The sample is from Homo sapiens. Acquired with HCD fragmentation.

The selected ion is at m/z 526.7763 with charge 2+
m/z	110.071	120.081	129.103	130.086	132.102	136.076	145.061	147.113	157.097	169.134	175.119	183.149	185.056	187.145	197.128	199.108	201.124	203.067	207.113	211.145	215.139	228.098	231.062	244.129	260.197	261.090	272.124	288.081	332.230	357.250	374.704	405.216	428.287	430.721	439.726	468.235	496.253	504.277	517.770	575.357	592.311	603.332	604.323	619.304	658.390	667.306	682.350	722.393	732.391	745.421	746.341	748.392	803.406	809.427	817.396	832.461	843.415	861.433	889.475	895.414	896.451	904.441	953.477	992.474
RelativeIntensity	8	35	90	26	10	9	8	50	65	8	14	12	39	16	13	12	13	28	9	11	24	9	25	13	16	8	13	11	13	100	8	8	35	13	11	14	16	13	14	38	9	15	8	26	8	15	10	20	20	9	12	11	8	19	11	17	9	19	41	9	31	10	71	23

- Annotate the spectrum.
  147.113,y1 +K
260.197,y2 +L
357.250,y3 +P
428.287,y4 +A
575.357,y5 +F
722.393,y6 +M[Oxidation]
809.427,y7 +S
405.216,y7++
896.451,y8 +S
953.477,y9 +G
157.097,b2 +VG
244.129,b3 +S
130.086,y1-NH3
658.390,y6-CH4SO
745.421,y7-CH4SO
832.461,y8-CH4SO
439.726,y8-H2O++
889.475,y9-CH4SO
468.235,y9-H2O++
129.103,a2
517.770,prec-H2O++
145.061,int(GS)
183.149,int(PL-CO)
211.145,int(PL)
120.081,imm F

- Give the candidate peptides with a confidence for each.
  VGSSM[Oxidation]FAPLK
Estimated confidence: 0.99
Not ruled out: -

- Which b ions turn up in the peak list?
  b2 and b3.